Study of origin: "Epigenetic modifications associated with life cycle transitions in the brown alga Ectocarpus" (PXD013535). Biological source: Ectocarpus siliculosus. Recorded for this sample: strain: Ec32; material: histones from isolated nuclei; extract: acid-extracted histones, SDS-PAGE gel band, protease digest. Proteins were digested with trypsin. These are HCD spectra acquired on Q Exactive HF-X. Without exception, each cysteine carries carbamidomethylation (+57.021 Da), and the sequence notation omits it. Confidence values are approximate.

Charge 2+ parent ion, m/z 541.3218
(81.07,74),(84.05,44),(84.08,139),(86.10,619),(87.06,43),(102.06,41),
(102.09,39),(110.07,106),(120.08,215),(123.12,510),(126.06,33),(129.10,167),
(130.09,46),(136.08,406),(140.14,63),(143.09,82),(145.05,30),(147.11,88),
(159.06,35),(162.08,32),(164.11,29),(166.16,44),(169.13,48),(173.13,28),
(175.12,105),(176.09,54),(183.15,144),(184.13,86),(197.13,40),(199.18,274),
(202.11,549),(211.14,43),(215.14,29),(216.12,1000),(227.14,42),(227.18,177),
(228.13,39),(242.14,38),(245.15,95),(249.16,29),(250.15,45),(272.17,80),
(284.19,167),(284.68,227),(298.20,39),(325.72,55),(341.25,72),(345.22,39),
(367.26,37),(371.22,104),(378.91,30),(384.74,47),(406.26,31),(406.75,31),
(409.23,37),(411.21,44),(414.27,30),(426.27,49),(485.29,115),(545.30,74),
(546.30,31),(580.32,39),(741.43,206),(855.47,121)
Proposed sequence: ILNPVAEAVR
Estimated confidence: 99%
PTMs: none
Molecular formula: C48H84N14O14
Monoisotopic mass: 1080.6291 Da
Mass error: -0.1 ppm
Share of listed intensity explained: 25%
Organism: Ectocarpus siliculosus
Order taken from the database: P4-V5, A6-E7, A8-V9
Matched peaks: 175.12 [y1]; 345.22 [y3]; 545.30 [y5]; 741.43 [y7]; 371.22 [y7^2]; 855.47 [y8]; 227.18 [b2]; 199.18 [a2]; 84.05 [imm E-H2O]; 86.10 [imm L/I]; 87.06 [imm N]; 102.06 [imm E]